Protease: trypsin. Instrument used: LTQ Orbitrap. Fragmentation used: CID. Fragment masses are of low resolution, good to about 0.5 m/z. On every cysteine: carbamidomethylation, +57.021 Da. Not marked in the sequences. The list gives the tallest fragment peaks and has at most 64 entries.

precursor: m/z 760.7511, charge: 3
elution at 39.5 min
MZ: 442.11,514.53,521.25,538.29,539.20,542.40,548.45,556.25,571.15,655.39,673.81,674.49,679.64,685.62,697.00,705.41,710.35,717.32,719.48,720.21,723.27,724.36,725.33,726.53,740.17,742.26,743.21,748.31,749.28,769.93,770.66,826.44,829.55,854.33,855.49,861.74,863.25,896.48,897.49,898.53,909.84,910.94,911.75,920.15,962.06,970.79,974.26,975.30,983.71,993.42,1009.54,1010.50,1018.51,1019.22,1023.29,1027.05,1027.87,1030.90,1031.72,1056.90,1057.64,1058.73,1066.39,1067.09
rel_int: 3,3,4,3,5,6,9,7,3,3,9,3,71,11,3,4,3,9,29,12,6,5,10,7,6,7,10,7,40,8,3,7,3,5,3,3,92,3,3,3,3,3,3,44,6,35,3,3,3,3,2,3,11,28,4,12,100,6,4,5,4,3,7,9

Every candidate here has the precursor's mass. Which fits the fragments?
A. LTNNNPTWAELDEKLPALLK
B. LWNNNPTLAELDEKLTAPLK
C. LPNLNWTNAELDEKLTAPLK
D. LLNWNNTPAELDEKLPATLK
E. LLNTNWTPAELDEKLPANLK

E, LLNTNWTPAELDEKLPANLK. Matched b and y fragment ions: 3 for A, 3 for B, 3 for C, 4 for D and 14 for E.

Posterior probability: 0.99
Fragment annotation:
* 538.29 = b5-H2O
* 542.40 = y5
* 556.25 = b5
* 655.39 = y6
* 685.62 = y18^3
* 719.48 = y13^2
* 725.33 = b6-NH3
* 742.26 = b6
* 749.28 = b13^2
* 769.93 = y14^2
* 863.25 = y15^2
* 920.15 = y16^2
* 970.79 = y17^2
* 1009.54 = y9-H2O
* 1018.51 = y18-H2O^2
* 1027.87 = y18^2